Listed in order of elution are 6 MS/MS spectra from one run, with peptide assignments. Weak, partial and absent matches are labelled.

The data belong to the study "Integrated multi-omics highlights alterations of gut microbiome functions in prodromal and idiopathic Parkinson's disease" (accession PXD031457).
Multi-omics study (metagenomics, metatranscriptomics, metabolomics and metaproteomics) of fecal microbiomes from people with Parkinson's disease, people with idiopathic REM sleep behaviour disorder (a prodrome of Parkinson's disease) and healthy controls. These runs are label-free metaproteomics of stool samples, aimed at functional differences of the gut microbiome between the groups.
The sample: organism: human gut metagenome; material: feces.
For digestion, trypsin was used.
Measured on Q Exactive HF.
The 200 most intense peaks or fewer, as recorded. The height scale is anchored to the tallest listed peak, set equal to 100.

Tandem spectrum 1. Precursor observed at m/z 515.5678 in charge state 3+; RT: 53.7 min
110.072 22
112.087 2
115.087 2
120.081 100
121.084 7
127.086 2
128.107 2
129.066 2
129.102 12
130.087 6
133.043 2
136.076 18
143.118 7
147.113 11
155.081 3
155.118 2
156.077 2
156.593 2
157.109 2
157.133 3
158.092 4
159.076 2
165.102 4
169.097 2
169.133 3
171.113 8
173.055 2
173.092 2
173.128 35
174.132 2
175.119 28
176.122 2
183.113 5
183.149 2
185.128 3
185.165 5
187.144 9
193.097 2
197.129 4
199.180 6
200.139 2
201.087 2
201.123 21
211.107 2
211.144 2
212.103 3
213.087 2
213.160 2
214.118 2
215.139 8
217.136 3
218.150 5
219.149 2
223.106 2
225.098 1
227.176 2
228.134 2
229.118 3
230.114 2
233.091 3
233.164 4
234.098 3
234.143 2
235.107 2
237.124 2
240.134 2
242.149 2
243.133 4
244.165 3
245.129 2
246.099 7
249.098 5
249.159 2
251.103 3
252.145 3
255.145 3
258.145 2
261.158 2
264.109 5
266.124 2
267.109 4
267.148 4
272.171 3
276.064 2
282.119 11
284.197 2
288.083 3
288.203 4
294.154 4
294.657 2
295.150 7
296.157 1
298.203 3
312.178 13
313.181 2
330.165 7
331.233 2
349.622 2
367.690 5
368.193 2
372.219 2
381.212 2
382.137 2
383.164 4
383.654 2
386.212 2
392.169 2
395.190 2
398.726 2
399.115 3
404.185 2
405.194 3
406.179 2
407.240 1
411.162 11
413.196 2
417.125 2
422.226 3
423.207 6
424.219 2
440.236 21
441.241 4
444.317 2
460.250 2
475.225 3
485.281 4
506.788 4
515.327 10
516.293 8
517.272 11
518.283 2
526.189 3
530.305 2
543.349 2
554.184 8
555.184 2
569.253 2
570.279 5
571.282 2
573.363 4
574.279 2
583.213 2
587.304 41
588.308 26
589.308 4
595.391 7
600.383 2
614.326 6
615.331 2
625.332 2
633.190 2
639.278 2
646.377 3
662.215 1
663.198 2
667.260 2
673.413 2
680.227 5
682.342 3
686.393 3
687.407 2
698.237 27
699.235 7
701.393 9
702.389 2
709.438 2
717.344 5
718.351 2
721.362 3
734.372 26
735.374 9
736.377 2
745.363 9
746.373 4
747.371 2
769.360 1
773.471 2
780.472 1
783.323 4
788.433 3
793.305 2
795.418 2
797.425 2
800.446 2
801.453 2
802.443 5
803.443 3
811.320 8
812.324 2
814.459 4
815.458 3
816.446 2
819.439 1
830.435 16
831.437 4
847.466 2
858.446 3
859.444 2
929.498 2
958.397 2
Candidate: GSHEN(deam)GDIFFQHR (confident)
PTMs: deamidation on N5
Marked peaks: Imm-H = 110.07, Imm-R-NH3 = 112.09, Imm-F = 120.08, Imm-F M+1 = 121.08, y2++ = 156.59, y1-H2O = 157.11, y1-NH3 = 158.09, internal N(deam)G = 173.06, y1 = 175.12, y1 M+1 = 176.12, internal DI-CO = 201.12, internal SH = 225.10, internal DI = 229.12, internal IF-CO = 233.16, internal HE-H2O = 249.10, internal IF = 261.16, b3-H2O = 264.11, internal QH = 266.12, internal HE = 267.11, b3 = 282.12, internal N(deam)GD = 288.08, y4++ = 294.15, y4++ M+1 = 294.66, y2-NH3 = 295.15, y2 = 312.18, y2 M+1 = 313.18, b7++ = 349.62, y5++ = 367.69, y5++ M+1 = 368.19, internal HEN(deam) = 382.14, a4 = 383.16, b4 = 411.16, internal FQH = 413.20, internal EN(deam)GD = 417.13, y3-H2O = 422.23, y3-NH3 = 423.21, y3 = 440.24, y3 M+1 = 441.24, b5 = 526.19, y4-NH3 = 570.28, y4-NH3 M+1 = 571.28, b6 = 583.21, y4 = 587.30, y4 M+1 = 588.31, y4 M+2 = 589.31, b7-H2O = 680.23, b7 = 698.24, b7 M+1 = 699.24, y5-NH3 = 717.34, y5-NH3 M+1 = 718.35, y5 = 734.37, y5 M+1 = 735.37, y5 M+2 = 736.38, a8 = 783.32, b8-H2O = 793.31, b8 = 811.32, b8 M+1 = 812.32, y6-NH3 = 830.44, y6-NH3 M+1 = 831.44, b9 = 958.40

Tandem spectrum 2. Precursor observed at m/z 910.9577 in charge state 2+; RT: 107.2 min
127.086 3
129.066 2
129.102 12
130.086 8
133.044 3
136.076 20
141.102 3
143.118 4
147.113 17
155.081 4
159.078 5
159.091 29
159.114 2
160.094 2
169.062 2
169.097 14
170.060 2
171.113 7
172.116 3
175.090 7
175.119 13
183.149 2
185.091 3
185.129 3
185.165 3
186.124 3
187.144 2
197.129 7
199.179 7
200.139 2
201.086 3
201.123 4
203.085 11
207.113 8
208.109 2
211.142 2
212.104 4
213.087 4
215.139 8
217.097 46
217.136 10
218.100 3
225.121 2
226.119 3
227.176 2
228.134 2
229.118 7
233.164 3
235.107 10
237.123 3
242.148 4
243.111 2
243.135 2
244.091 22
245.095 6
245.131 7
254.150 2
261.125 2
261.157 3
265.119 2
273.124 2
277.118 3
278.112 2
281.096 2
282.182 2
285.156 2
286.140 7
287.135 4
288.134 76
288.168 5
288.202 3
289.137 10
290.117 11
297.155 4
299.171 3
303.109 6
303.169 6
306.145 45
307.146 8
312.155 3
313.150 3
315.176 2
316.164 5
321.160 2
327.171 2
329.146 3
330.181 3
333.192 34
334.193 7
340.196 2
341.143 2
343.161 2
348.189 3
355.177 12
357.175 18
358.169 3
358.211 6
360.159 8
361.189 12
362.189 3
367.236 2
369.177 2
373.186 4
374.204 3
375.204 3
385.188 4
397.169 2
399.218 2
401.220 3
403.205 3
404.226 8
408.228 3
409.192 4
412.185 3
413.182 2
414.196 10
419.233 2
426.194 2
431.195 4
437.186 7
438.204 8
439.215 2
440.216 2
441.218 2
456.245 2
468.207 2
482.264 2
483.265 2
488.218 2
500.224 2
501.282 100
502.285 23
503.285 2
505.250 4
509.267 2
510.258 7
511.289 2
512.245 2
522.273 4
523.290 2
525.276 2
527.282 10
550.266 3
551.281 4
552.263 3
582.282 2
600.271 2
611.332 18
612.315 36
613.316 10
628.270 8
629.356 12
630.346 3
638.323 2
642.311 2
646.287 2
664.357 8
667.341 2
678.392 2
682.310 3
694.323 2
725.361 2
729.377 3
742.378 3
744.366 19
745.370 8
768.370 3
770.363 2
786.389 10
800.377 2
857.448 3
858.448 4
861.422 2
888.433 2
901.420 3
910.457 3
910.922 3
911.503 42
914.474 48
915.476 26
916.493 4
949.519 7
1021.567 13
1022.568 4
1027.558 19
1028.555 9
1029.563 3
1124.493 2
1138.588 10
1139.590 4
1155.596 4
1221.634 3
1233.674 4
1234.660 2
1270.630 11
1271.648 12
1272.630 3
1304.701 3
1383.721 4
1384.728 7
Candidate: FSAMLDQLGIDQPAWK via the M+1 peak (confident)
PTMs: none
Marked peaks: y1-H2O = 129.10, y1-NH3 = 130.09, internal PA-CO = 141.10, internal LG-CO = 143.12, y1 = 147.11, internal SA = 159.08, Imm-W = 159.09, Imm-W M+1 = 160.09, internal PA = 169.10, internal LG = 171.11, internal AM-CO = 175.09, internal LD-CO = 201.12, internal AM = 203.09, a2 = 207.11, b2-H2O = 217.10, internal ML-CO = 217.14, b2-H2O M+1 = 218.10, internal QP = 226.12, internal LD = 229.12, b2 = 235.11, internal QL = 242.15, internal DQ = 244.09, internal DQ M+1 = 245.10, internal ML = 245.13, internal GID = 286.14, b3-H2O = 288.13, b3-H2O M+1 = 289.14, internal SAM = 290.12, internal QPA = 297.16, internal QLG = 299.17, b3 = 306.15, b3 M+1 = 307.15, y2-NH3 = 316.16, y2 = 333.19, y2 M+1 = 334.19, internal DQP = 341.14, internal PAW = 355.18, internal LDQ = 357.18, internal MLD = 360.16, y3 = 404.23, a4 = 409.19, internal DQPA = 412.19, internal DQLG = 414.20, internal AMLD = 431.20, b4 = 437.19, internal MLDQ = 488.22, y4 = 501.28, y4 M+1 = 502.29, y4 M+2 = 503.29, a5 = 522.27, b5 = 550.27, y5-NH3 = 612.32, y5-NH3 M+1 = 613.32, y6 = 744.37, y6 M+1 = 745.37, y7 = 857.45, y7 M+1 = 858.45, b8-H2O = 888.43, precursor++ = 910.46, y8 = 914.47, y8 M+1 = 915.48, y9 = 1027.56, y9 M+1 = 1028.56, y9 M+2 = 1029.56, y10-NH3 = 1138.59, y10-NH3 M+1 = 1139.59, y10 = 1155.60, y11 = 1270.63, y12 = 1383.72, y12 M+1 = 1384.73

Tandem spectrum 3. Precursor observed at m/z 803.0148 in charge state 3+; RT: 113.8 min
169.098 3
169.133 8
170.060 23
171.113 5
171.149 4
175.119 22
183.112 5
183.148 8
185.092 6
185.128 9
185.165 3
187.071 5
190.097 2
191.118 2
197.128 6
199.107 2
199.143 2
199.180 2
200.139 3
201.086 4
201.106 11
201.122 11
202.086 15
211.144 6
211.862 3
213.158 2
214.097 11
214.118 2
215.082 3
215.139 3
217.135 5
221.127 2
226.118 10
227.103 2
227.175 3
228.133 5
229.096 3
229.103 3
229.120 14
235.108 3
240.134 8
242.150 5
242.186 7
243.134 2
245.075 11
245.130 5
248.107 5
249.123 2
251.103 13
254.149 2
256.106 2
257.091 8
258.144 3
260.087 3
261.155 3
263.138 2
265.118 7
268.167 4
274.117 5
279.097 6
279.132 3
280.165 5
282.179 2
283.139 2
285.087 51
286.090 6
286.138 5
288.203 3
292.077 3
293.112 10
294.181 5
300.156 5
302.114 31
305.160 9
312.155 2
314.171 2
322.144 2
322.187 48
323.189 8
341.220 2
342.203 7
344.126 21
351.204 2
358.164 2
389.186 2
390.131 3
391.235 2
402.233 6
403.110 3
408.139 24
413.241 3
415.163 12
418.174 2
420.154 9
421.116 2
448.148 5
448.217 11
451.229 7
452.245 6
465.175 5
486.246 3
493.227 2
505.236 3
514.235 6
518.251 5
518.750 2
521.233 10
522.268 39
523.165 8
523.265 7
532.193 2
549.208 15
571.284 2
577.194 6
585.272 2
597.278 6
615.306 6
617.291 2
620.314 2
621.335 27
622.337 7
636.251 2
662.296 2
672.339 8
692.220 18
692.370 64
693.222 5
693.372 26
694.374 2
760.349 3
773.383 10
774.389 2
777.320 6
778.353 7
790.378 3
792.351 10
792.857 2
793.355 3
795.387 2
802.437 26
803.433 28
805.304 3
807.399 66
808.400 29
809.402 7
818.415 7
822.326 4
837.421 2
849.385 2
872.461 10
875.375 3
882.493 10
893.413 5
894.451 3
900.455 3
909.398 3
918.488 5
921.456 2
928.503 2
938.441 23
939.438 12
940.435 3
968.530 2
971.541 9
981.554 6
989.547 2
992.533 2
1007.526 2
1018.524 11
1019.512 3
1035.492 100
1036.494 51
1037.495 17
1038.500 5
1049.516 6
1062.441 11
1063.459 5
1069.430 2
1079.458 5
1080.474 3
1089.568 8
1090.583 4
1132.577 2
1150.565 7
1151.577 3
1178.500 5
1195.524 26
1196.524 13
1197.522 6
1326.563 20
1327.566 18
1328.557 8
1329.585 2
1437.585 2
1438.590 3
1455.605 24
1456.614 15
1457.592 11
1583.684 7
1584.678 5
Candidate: WDYEDLKEMC(cam)PMDAVAEFR via the M+2 peak (confident)
PTMs: carbamidomethylation on C10
Marked peaks: internal AV = 171.11, y1 = 175.12, internal DA = 187.07, internal AE = 201.09, internal PM-CO = 201.11, internal DL-CO = 201.12, y3++ = 226.12, internal PM = 229.10, internal DL = 229.12, internal KE-H2O = 240.13, internal AVA = 242.15, internal LK = 242.19, internal ED = 245.08, internal DY-CO = 251.10, internal KE = 258.14, internal YE-CO = 265.12, a2 = 274.12, internal DY = 279.10, internal DAV = 286.14, internal MC(cam) = 292.08, internal YE = 293.11, internal VAE = 300.16, b2 = 302.11, y2-NH3 = 305.16, y2 = 322.19, y2 M+1 = 323.19, internal PMD = 344.13, internal KEM = 389.19, internal DYE-H2O = 390.13, internal DYE = 408.14, internal PMDA = 415.16, y3 = 451.23, b3 = 465.18, y4-NH3 = 505.24, internal PMDAV = 514.24, y9++ = 518.25, y9++ M+1 = 518.75, y4 = 522.27, internal DYED = 523.17, internal PMDAVA = 585.27, y5 = 621.34, y5 M+1 = 622.34, y6 = 692.37, y6 M+1 = 693.37, y6 M+2 = 694.37, y7-NH3 = 790.38, y13++ = 792.35, y13++ M+1 = 792.86, y13++ M+2 = 793.36, y7 = 807.40, y7 M+1 = 808.40, y7 M+2 = 809.40, b6 = 822.33, y8 = 938.44, y8 M+1 = 939.44, y8 M+2 = 940.44, y9 = 1035.49, y9 M+1 = 1036.49, y9 M+2 = 1037.50, y9 M+3 = 1038.50, b8-NH3 = 1062.44, b8 = 1079.46, y10-NH3 = 1178.50, y10 = 1195.52, y10 M+1 = 1196.52, y10 M+2 = 1197.52, y11 = 1326.56, y11 M+1 = 1327.57, y12-H2O = 1437.59, y12-NH3 = 1438.59, y12 = 1455.61, y12 M+1 = 1456.61

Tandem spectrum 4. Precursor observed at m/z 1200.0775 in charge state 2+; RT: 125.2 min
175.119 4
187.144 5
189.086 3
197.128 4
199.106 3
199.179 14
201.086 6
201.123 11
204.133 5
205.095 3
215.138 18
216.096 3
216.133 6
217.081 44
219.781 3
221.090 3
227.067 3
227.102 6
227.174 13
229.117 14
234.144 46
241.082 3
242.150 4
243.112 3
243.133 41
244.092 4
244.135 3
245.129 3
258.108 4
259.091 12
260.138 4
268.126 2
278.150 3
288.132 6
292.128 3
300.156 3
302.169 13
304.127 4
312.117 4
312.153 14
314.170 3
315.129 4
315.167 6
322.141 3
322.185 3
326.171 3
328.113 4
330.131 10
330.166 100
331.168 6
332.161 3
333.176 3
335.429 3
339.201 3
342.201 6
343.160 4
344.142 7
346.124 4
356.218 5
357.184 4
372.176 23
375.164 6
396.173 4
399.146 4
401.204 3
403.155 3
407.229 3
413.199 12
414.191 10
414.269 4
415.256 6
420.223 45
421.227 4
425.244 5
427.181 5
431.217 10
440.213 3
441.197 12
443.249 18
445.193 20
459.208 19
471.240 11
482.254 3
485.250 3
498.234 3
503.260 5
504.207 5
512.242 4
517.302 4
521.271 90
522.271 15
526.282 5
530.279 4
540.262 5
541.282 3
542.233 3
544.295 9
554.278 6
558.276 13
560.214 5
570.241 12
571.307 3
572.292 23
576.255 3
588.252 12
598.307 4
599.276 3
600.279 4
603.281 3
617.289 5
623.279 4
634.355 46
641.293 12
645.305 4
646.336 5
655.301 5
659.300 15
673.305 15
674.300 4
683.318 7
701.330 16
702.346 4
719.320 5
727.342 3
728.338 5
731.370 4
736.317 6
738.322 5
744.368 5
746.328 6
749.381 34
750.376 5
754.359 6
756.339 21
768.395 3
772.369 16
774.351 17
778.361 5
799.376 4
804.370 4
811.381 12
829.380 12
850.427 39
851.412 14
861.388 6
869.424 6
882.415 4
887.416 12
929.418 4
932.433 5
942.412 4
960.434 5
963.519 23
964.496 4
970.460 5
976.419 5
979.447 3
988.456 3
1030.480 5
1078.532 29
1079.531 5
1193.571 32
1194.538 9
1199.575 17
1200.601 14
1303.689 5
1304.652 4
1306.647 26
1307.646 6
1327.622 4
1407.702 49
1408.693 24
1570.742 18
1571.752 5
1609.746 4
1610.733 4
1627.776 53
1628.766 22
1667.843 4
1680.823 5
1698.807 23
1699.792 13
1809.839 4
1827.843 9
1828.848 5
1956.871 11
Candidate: no reliable match

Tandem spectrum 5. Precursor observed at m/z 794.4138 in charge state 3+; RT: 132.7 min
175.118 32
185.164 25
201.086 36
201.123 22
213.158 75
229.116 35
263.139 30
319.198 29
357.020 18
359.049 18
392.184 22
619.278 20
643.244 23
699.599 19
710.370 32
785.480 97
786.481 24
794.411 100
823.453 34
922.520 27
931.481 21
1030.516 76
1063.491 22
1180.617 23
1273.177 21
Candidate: VIIAM(ox)GSINDVAEEVIDYLTAK via the M+1 peak (probable)
PTMs: oxidation on M5
Marked peaks: a2 = 185.16, internal AE = 201.09, y2-NH3 = 201.12, b2 = 213.16, internal EV = 229.12, y3 = 319.20, y6 = 710.37, y7 = 823.45, y8 = 922.52, b10 = 1030.52, y10 = 1180.62

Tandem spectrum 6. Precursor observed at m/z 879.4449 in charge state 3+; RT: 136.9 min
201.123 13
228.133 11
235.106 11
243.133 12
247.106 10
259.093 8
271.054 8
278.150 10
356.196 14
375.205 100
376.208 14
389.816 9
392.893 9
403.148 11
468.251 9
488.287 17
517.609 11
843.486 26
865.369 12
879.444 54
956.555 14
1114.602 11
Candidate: SADEVYEAVISDLESAIGLNALPMK via the M+1 peak (probable)
PTMs: none
Marked peaks: internal IS = 201.12, internal LN = 228.13, internal LE = 243.13, y2 = 278.15, y3 = 375.21, y3 M+1 = 376.21, b4 = 403.15, y4 = 488.29, y8 = 843.49, b8 = 865.37, y9 = 956.56